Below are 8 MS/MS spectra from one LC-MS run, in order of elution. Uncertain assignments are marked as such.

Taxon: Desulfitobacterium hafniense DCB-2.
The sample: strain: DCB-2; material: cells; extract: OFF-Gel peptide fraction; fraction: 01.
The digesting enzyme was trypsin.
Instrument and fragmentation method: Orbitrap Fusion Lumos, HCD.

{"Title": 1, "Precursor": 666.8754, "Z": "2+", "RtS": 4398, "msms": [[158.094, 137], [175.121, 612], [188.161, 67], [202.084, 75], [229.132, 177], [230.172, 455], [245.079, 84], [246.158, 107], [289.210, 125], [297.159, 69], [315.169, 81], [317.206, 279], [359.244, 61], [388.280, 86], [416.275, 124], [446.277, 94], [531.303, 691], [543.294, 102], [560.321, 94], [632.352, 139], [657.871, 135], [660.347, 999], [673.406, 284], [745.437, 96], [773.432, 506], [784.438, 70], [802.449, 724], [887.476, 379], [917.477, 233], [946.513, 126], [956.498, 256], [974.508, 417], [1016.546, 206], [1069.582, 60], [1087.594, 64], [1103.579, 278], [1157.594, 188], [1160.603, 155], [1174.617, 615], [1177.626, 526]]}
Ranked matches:
1. [TMT6plex]-SVDEINSIAR (prob. 99%)
Modifications: a TMT 6/10/11-plex tag on the N-terminus; Error: +8.6 ppm; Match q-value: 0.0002
Marked peaks: 158.09 -> y1-17 | 175.12 -> y1 | 202.08 -> internal-NS | 229.13 -> y2-17 | 230.17 -> cleaved tag | 245.08 -> internal-DE | 246.16 -> y2 | 289.21 -> a1 | 297.16 -> internal-INS-18 | 315.17 -> internal-INS | 317.21 -> b1 | 359.24 -> y3 | 388.28 -> a2 | 416.28 -> b2 | 446.28 -> y4 | 531.30 -> b3 | 543.29 -> y5-17 | 560.32 -> y5 | 632.35 -> a4 | 657.87 -> parent-18^2 | 660.35 -> b4 | 673.41 -> y6 | 745.44 -> a5 | 773.43 -> b5 | 784.44 -> y7-18 | 802.45 -> y7 | 887.48 -> b6 | 917.48 -> y8 | 946.51 -> a7 | 956.50 -> b7-18 | 974.51 -> b7 | 1016.55 -> y9 | 1069.58 -> b8-18 | 1087.59 -> b8

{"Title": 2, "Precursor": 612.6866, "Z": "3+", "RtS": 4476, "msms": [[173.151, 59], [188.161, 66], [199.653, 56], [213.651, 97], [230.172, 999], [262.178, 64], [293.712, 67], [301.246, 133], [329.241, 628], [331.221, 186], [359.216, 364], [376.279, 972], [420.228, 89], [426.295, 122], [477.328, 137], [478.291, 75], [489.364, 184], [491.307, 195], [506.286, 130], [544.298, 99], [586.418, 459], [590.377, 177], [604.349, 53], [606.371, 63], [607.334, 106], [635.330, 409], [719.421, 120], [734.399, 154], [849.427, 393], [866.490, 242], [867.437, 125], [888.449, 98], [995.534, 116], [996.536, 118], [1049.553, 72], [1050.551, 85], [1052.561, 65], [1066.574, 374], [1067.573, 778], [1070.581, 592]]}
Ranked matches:
1. [TMT6plex]-VPPPQGDDNTPLK[TMT6plex] (prob. 90%)
Modifications: a TMT 6/10/11-plex tag on the N-terminus and a TMT 6/10/11-plex tag on K13; Error: +10.1 ppm; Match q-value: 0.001
Marked peaks: 230.17 -> cleaved tag | 293.71 -> y3^2 | 301.25 -> a1 | 329.24 -> b1 | 376.28 -> y1 | 420.23 -> internal-PPPQ | 426.30 -> b2 | 489.36 -> y2 | 586.42 -> y3 | 1070.58 -> y8-18

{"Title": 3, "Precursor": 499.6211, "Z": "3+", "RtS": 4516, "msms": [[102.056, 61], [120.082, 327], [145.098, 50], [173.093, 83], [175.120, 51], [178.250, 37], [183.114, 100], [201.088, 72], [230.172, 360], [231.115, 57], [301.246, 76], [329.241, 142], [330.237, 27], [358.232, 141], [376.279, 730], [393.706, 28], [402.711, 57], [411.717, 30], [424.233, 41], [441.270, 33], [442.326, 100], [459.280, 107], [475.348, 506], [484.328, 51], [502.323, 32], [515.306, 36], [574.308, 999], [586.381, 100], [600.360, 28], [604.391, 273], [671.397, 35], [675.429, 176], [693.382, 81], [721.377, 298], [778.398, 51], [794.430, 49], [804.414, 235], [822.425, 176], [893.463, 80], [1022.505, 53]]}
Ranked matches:
1. [TMT6plex]-QTDFTAEVK[TMT6plex] (prob. 99%)
Modifications: a TMT 6/10/11-plex tag on the N-terminus and a TMT 6/10/11-plex tag on K9; Error: +8.5 ppm; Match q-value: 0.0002
Marked peaks: 102.06 -> immonium E | 120.08 -> immonium F | 145.10 -> internal-TA-28 | 173.09 -> internal-TA | 201.09 -> internal-AE | 230.17 -> cleaved tag | 330.24 -> a1 | 358.23 -> b1 | 376.28 -> y1 | 441.27 -> b2-18 | 459.28 -> b2 | 475.35 -> y2 | 574.31 -> b3 | 586.38 -> y3-18 | 604.39 -> y3 | 675.43 -> y4 | 693.38 -> a4 | 721.38 -> b4 | 794.43 -> a5 | 804.41 -> b5-18 | 822.43 -> b5 | 893.46 -> b6 | 1022.51 -> b7

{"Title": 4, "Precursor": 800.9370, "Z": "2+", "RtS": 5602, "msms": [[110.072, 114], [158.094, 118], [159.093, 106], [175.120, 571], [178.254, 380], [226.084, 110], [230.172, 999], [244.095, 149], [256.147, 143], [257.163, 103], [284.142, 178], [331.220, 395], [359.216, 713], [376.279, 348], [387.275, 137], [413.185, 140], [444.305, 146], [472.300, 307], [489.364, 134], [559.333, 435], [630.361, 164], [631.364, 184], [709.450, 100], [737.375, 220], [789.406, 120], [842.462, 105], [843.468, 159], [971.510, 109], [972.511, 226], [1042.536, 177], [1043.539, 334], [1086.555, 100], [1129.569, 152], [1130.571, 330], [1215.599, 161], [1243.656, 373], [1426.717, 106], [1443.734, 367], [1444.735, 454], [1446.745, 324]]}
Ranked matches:
1. [TMT6plex]-EISPWENELVR (prob. 99%)
Modifications: a TMT 6/10/11-plex tag on the N-terminus; Error: +8.4 ppm; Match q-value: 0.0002
Marked peaks: 158.09 -> y1-17 | 159.09 -> immonium W | 175.12 -> y1 | 230.17 -> cleaved tag | 257.16 -> y2-17 | 331.22 -> a1 | 359.22 -> b1 | 387.28 -> y3 | 413.19 -> internal-PWE | 444.31 -> a2 | 472.30 -> b2 | 559.33 -> b3 | 630.36 -> y5 | 842.46 -> b5 | 971.51 -> b6 | 1042.54 -> y8 | 1129.57 -> y9

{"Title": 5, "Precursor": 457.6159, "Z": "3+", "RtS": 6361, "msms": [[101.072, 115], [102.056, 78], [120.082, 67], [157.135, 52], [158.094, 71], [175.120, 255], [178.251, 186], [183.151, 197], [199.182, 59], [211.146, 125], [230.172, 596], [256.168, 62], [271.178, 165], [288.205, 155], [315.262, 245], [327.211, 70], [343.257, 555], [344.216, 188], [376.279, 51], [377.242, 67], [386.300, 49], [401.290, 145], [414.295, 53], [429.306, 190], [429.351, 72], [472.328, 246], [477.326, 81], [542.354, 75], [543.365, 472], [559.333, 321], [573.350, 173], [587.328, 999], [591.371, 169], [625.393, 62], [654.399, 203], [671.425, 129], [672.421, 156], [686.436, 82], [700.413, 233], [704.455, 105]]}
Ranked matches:
1. [TMT6plex]-LDELQAAILR (prob. 99%)
Modifications: a TMT 6/10/11-plex tag on the N-terminus; Error: +9.2 ppm; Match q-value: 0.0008
Marked peaks: 101.07 -> immonium Q | 102.06 -> immonium E | 158.09 -> y1-17 | 175.12 -> y1 | 230.17 -> cleaved tag | 256.17 -> internal-AAI | 271.18 -> y2-17 | 288.21 -> y2 | 315.26 -> a1 | 343.26 -> b1 | 401.29 -> y3 | 472.33 -> y4 | 543.37 -> y5 | 559.33 -> a3 | 587.33 -> b3 | 654.40 -> y6-17 | 671.43 -> y6 | 672.42 -> a4 | 700.41 -> b4

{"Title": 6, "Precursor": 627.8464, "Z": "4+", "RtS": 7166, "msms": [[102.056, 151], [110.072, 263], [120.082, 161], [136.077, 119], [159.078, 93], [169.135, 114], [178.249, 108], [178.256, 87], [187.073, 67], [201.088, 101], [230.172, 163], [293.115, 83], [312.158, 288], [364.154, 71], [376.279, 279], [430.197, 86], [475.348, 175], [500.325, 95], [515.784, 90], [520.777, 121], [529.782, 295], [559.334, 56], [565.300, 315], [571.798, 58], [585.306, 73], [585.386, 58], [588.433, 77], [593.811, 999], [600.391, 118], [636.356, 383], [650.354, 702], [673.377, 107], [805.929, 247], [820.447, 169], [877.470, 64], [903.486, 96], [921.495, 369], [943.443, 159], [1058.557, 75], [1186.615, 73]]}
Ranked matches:
1. [TMT6plex]-SYNFSDPYYIDGVGLLVK[TMT6plex] (prob. 60%)
Marked peaks: 120.08 -> immonium F | 136.08 -> immonium Y | 230.17 -> cleaved tag | 376.28 -> y1 | 475.35 -> y2 | 588.43 -> y3 | 943.44 -> b6

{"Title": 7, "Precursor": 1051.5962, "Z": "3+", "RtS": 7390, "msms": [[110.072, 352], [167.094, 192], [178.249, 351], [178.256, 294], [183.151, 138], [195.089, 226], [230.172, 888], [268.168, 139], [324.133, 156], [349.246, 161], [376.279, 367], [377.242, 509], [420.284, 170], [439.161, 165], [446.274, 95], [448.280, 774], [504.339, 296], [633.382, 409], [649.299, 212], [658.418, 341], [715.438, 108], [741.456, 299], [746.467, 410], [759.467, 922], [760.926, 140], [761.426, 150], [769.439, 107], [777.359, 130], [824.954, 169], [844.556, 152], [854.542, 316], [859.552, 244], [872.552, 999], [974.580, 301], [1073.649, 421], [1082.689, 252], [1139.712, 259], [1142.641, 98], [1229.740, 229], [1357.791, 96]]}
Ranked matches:
1. [TMT6plex]-FAPLTLPIGHEDQFQGVVDIIEQK[TMT6plex] (prob. 99%)
Modifications: a TMT 6/10/11-plex tag on the N-terminus and a TMT 6/10/11-plex tag on K24; Error: +10.9 ppm; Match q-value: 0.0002
Marked peaks: 110.07 -> immonium H | 167.09 -> internal-GH-28 | 195.09 -> internal-GH | 230.17 -> cleaved tag | 268.17 -> internal-PIG | 324.13 -> internal-GHE | 349.25 -> a1 | 376.28 -> y1 | 377.24 -> b1 | 420.28 -> a2 | 439.16 -> internal-GHED | 448.28 -> b2 | 504.34 -> y2 | 633.38 -> y3 | 649.30 -> internal-PIGHED | 658.42 -> b4 | 741.46 -> b5-18 | 746.47 -> y4 | 759.47 -> b5 | 760.93 -> b12^2 | 761.43 -> b12^2 M+1 | 824.95 -> b13^2 | 844.56 -> a6 | 854.54 -> b6-18 | 859.55 -> y5 | 872.55 -> b6 | 974.58 -> y6 | 1073.65 -> y7 | 1082.69 -> b8 | 1139.71 -> b9 | 1229.74 -> y9 | 1357.79 -> y10

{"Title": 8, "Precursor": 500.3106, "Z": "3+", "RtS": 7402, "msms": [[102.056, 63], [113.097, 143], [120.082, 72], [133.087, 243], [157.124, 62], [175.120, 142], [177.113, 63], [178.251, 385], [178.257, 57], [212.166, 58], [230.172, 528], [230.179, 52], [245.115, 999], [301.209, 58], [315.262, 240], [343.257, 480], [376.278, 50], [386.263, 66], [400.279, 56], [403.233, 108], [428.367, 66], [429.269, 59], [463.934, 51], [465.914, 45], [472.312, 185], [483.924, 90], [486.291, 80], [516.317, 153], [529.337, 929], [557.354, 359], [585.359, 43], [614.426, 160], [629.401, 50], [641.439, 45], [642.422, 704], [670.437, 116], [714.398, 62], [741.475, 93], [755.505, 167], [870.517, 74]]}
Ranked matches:
1. [TMT6plex]-VLDIAEILVER (prob. 85%)
Modifications: a TMT 6/10/11-plex tag on the N-terminus; Error: +8.7 ppm; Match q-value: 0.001
Marked peaks: 102.06 -> immonium E | 175.12 -> y1 | 230.17 -> cleaved tag | 403.23 -> y3 | 516.32 -> y4 | 557.35 -> b3 | 629.40 -> y5 | 670.44 -> b4 | 741.48 -> b5 | 870.52 -> b6